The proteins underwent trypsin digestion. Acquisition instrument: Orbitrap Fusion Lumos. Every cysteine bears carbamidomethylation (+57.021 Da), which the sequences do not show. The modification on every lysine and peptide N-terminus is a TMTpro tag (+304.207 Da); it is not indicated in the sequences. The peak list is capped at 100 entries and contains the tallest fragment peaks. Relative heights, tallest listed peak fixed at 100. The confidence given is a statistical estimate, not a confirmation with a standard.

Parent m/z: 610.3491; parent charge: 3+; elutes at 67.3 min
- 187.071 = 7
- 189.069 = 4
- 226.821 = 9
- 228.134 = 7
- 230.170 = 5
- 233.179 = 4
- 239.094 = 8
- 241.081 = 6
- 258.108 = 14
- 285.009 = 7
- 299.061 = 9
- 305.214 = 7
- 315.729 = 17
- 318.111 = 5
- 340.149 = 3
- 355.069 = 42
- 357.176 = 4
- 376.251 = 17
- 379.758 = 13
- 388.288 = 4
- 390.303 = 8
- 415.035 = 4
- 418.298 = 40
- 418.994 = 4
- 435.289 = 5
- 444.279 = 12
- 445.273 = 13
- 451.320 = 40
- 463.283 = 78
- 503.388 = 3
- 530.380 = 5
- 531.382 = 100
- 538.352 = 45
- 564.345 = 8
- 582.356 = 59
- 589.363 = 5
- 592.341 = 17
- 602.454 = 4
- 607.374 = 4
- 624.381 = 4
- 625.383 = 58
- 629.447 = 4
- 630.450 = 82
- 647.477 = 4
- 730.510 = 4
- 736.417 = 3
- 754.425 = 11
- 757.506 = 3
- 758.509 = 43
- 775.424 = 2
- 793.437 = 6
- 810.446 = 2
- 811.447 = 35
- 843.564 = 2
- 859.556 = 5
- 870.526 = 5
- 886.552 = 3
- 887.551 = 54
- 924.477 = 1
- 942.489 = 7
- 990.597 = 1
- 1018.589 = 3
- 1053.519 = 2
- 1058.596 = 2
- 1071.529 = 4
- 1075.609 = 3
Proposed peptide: IIVQEMGESSK (prob. 99%)
Modified residues: only the fixed ones
Elemental formula: C67[13C]14H139N15[15N]4O25S
Theoretical neutral mass: 1828.0261 Da
Precursor error: -0.4 ppm
Intensity explained: 62%
Backbone bonds with an ion: 10 of 10
Observed mass: 1828.025 Da
Labelled peaks: 187.07: int GE, 189.07: int MG, 228.13: int VQ, 258.11: int QE, 305.21: cleaved tag, 318.11: int EMG, 357.18: int VQE, 390.30: a1, 418.30: b1, 451.32: y1, 503.39: a2, 531.38: b2, 538.35: y2, 602.45: a3, 607.37: y3-H2O, 625.38: y3, 630.45: b3, 730.51: a4, 736.42: y4-H2O, 754.43: y4, 758.51: b4, 793.44: y5-H2O, 811.45: y5, 859.56: a5, 870.53: b5-NH3, 887.55: b5, 924.48: y6-H2O, 942.49: y6, 990.60: a6, 1018.59: b6, 1053.52: y7-H2O, 1058.60: b7-NH3, 1071.53: y7, 1075.61: b7